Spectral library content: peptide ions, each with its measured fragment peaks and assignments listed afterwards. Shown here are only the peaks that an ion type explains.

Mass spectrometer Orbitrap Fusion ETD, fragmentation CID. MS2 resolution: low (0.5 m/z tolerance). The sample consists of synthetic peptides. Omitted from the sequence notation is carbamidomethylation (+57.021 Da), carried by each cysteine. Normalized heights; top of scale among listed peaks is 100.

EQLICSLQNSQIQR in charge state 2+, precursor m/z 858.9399
303.21(21%) y2,353.19(30%) b3-H2O,371.18(9%) b3,416.30(30%) y3,417.26(3%) y3 M+1,
466.28(24%) b4-H2O,484.26(9%) b4,527.25(3%) y4-NH3,544.37(17%) y4,545.34(4%) y4 M+1,
617.52(11%) y10++,626.34(16%) b5-H2O,631.36(39%) y5,632.36(9%) y5 M+1,644.36(7%) b5,
674.01(13%) y11++,713.38(7%) b6-H2O,727.39(8%) y6-H2O,728.44(12%) y6-NH3,729.39(4%) y6-NH3 M+1,
730.53(20%) y12++,731.37(6%) b6,745.40(52%) y6,746.41(14%) y6 M+1,794.42(11%) y13++,
826.46(13%) b7-H2O,844.41(13%) b7,845.40(5%) b7 M+1,849.76(21%) precursor-H2O++,873.44(45%) y7,
874.41(16%) y7 M+1,954.41(4%) b8-H2O,972.47(15%) b8,973.53(6%) b8 M+1,986.52(19%) y8,
987.53(6%) y8 M+1,1056.50(6%) y9-NH3,1068.48(9%) b9-H2O,1073.53(45%) y9,1074.53(15%) y9 M+1,
1086.57(12%) b9,1155.52(11%) b10-H2O,1173.47(7%) b10,1174.47(4%) b10 M+1,1216.52(17%) y10-NH3,
1217.54(5%) y10-NH3 M+1,1233.56(100%) y10,1234.54(40%) y10 M+1,1283.59(5%) b11-H2O,1301.56(12%) b11,
1302.60(6%) b11 M+1,1346.68(17%) y11,1347.71(8%) y11 M+1,1396.64(19%) b12-H2O,1414.70(17%) b12,
1415.74(8%) b12 M+1,1459.75(7%) y12,1460.70(4%) y12 M+1,1542.64(11%) b13,1543.69(5%) b13 M+1
Estimated confidence: very strong, 99%

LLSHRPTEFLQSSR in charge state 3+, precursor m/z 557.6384
199.15(6%) a2,227.20(4%) b2,349.20(3%) y3,477.32(10%) y4,478.31(2%) y4 M+1,
482.51(30%) y12+++,520.19(13%) y13+++,541.47(10%) b9++,551.74(24%) precursor-H2O+++,597.95(6%) b10++,
610.98(7%) y10++,662.01(3%) b11++,679.57(13%) y11++,723.09(100%) y12++,737.37(2%) y6,
779.63(7%) y13++
Estimated confidence: very strong, 99%

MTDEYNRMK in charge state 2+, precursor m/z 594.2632
205.13(3%) a2,233.15(5%) b2,330.19(6%) b3-H2O,348.17(6%) b3,420.71(9%) y6++,
434.27(4%) y3,477.30(5%) b4,478.38(28%) y7++,529.07(35%) y8++,548.41(17%) y4,
585.11(100%) precursor-H2O++,694.41(4%) y5-NH3,711.39(22%) y5,712.42(8%) y5 M+1,822.44(3%) y6-H2O,
840.40(23%) y6,841.44(8%) y6 M+1,910.42(9%) b7,911.45(3%) b7 M+1,937.41(4%) y7-H2O,
938.43(6%) y7-NH3,955.47(22%) y7,956.47(8%) y7 M+1,1041.47(15%) b8,1042.42(7%) b8 M+1,
1056.58(7%) y8
Estimated confidence: very strong, 99%